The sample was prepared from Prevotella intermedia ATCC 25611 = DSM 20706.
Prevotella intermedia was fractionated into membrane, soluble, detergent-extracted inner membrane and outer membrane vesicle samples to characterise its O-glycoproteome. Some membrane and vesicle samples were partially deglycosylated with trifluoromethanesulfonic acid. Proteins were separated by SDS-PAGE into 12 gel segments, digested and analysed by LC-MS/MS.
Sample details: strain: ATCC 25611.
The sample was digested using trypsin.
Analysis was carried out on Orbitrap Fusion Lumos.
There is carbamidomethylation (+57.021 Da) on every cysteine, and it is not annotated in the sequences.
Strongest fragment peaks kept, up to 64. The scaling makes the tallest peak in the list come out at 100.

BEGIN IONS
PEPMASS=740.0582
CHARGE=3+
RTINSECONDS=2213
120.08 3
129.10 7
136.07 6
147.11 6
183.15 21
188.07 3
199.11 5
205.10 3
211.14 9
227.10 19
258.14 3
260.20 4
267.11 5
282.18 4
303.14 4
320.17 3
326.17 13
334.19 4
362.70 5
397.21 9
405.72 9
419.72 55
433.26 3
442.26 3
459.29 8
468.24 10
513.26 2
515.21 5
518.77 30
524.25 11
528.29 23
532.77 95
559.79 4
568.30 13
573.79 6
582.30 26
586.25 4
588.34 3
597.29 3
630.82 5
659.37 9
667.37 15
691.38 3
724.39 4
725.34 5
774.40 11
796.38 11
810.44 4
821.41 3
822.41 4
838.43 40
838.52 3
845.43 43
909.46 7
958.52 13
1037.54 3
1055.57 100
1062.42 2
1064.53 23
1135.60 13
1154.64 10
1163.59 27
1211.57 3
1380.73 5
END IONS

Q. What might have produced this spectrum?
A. YRLPHGNPEVPIADAEQAIK
Chance of being right: 99%

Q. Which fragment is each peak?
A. y1-H2O 129.10; imm Y 136.07; y1 147.11; internal LP-CO 183.15; internal PE-CO 199.11; internal LP 211.14; internal PE 227.10; y2 260.20; internal PIA 282.18; b2-NH3 303.14; b2 320.17; internal PEV 326.17; b5 2+ 334.19; b6 2+ 362.70; internal PIAD 397.21; b7 2+ 419.72; b3 433.26; y4-NH3 442.26; y4 459.29; b8 2+ 468.24; b9-NH3 2+ 524.25; y10 2+ 528.29; b9 2+ 532.77; b10-NH3 2+ 573.79; b10 2+ 582.30; y5 588.34; internal PIADAE 597.29; b11 2+ 630.82; y6 659.37; b5 667.37; b6 724.39; y7 774.40; a7 810.44; b7-NH3 821.41; b7-NH3 13C 822.41; b7 838.43; y8 845.43; y9 958.52; y10 1055.57; b9 1064.53; a10 1135.60; y11 1154.64; b10 1163.59; y13 1380.73

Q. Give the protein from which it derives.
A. Xylanase (CTM50_07770, A0A2D3NBY3), residues 98 to 117; number of other genes with the same peptide: 10.

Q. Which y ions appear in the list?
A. y1, y2, y4, y5, y6, y7, y8, y9, y10, y11 and y13.

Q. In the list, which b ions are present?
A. b2, b3, b5, b6, b7, b8, b9, b10 and b11.

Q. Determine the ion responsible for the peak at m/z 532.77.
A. Ion: b9 2+. m/z: 532.77. Corresponds to the first 9 residues (YRLPHGNPE), charge 2+.